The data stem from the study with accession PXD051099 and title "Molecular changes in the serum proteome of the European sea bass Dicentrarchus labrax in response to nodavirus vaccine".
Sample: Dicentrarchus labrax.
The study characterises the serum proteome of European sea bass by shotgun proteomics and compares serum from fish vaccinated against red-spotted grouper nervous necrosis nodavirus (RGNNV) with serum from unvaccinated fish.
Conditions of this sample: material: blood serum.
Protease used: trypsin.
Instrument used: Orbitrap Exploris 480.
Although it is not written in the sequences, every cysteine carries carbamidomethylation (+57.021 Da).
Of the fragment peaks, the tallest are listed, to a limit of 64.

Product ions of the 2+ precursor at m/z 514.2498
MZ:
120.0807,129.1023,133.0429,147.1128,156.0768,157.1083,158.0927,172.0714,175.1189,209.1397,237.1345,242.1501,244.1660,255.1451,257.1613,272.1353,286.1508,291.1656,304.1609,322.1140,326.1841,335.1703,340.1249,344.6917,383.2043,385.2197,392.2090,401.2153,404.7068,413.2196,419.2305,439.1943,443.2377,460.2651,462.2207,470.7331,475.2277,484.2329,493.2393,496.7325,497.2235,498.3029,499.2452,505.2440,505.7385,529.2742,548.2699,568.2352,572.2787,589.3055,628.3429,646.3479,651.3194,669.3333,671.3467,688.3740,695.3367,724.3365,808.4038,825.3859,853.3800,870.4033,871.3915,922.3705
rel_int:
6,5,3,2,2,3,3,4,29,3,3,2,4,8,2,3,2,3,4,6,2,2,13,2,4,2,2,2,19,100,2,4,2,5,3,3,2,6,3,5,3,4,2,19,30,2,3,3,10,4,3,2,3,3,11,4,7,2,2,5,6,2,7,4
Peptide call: SDHVERER
Probability correct: 0.99
Elemental formula: C40H66N16O16
Explained intensity: 72%
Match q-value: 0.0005
Measured neutral mass: 1026.485 Da
Specificity: one end was not made by the enzyme
Fragment matches:
y1-H2O	157.1083
y1-NH3	158.0927
y1	175.1189
int(HV-CO)	209.1397
int(HV)	237.1345
y2-H2O	286.1508
y2	304.1609
b3-H2O	322.1140
b3	340.1249
y5++	344.6917
int(VER)	385.2197
y6-NH3++	404.7068
y6++	413.2196
b4	439.1943
y3-NH3	443.2377
y3	460.2651
y7-NH3++	462.2207
y7++	470.7331
precursor-H2O++	505.2440
precursor-NH3++	505.7385
b5	568.2352
y4-NH3	572.2787
y4	589.3055
y5-NH3	671.3467
y5	688.3740
b6	724.3365
y6-NH3	808.4038
a7	825.3859
b7	853.3800